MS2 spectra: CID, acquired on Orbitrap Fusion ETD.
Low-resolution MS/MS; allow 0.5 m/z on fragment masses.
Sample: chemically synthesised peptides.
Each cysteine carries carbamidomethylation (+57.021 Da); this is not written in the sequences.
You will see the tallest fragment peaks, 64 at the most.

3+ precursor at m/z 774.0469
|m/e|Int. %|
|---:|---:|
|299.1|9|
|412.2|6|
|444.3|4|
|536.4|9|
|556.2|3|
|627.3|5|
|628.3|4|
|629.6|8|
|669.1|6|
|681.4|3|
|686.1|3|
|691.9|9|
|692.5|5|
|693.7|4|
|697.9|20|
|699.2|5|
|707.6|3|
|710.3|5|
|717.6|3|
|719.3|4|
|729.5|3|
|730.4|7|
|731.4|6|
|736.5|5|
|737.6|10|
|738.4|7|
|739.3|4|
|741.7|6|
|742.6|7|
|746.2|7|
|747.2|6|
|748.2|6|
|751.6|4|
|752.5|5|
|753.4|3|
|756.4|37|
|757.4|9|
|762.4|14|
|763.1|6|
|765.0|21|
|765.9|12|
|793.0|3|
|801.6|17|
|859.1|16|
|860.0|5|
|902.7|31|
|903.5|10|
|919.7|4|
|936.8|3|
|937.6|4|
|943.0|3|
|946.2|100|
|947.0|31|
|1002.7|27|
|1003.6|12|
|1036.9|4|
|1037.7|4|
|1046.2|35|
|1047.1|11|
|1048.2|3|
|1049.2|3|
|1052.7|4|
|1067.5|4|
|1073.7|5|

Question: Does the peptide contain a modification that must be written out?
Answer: No, none to report.

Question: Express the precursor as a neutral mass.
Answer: Neutral mass: 2319.119 Da; formula: (m/z − 1.00728) × 3.

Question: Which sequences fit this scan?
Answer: NDSLSSDQSESVRPSPPKPHR
Chance of being right: 99%

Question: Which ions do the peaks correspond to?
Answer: b3-H2O (299.1) | b4-H2O (412.2) | y9^2 (536.4) | y11^2 (629.6) | y19-H2O^3 (691.9) | y19^3 (697.9) | b7 (719.3) | y13^2 (737.6) | y14^2 (801.6) | y15^2 (859.1) | y16^2 (902.7) | y17^2 (946.2) | y18^2 (1002.7) | y19^2 (1046.2) | b20^2 (1073.7)

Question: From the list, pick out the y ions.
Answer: y9, y11, y13, y14, y15, y16, y17, y18 and y19.